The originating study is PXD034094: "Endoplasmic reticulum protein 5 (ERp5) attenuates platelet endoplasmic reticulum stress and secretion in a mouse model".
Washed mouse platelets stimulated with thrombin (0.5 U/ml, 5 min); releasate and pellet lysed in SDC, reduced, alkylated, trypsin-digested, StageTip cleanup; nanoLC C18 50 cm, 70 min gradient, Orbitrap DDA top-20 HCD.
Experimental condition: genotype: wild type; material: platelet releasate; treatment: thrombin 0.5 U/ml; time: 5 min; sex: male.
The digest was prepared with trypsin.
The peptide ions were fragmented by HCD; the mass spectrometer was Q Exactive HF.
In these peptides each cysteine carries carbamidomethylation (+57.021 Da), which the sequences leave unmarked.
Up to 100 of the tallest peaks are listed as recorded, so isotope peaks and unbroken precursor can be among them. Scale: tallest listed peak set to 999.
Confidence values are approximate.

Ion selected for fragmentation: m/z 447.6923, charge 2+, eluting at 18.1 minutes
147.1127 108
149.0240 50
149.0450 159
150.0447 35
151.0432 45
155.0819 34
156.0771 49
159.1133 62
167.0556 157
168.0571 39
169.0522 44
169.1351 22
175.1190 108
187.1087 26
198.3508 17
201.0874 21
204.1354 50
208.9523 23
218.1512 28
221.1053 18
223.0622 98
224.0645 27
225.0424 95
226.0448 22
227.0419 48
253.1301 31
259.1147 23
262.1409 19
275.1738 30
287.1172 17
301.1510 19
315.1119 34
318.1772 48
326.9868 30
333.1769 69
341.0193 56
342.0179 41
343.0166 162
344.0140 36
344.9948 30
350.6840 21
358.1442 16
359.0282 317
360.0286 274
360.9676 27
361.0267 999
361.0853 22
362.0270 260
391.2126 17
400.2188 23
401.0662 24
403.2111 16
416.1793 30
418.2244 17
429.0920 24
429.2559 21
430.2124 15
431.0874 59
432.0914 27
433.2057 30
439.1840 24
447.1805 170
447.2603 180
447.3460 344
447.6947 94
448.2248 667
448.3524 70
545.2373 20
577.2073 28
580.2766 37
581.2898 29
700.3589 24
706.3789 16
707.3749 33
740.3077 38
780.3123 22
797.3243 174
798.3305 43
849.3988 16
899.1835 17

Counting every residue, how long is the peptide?
Peptide length = 8 residues.

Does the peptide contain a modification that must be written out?
No modification to report.

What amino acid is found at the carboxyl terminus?
It is lysine (K).

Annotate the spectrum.
y1 147.1127
y2 204.1354
y3 318.1772
y4 433.2057
y5 580.2766
y6 740.3077
y7 797.3243
b2 155.0819
b3 315.1119
b5 577.2073
y2-NH3 187.1087
y3-NH3 301.1510
y4-NH3 416.1793
a3 287.1172
prec-NH3^2+ 439.1840
prec^2+ 447.6947
y7 isotope 798.3305

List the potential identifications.
PGCFDNGK [secure, 99%]

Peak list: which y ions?
y1, y2, y3, y4, y5, y6 and y7.

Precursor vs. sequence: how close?
The m/z should be 447.6924 in theory, so the error is -0.1 ppm.

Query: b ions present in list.
b2, b3 and b5.

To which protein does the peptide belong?
Fibronectin (Fn1, P11276), residues 51 to 58.